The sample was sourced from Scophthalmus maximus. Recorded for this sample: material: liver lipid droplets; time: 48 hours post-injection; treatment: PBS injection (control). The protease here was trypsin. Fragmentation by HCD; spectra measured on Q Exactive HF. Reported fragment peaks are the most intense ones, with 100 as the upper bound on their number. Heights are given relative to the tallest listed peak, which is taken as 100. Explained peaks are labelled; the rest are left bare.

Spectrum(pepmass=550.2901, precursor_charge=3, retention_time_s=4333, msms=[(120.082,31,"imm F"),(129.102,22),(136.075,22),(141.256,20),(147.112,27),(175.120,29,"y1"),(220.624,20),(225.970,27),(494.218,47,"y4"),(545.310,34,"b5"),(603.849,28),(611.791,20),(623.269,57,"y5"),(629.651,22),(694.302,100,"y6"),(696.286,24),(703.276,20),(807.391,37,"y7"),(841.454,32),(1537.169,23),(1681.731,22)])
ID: FGVLQPSLIAEGMMR
Confidence in the match: very likely, 90%
Molecular formula: C73H121N19O20S2; Theoretical neutral mass: 1647.8477 Da; Explained intensity: 50%; Backbone bonds with an ion: 6 of 14; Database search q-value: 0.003; Observed mass: 1647.848 Da; Order taken from the database: F1-Q5, P6-L8, G12-M14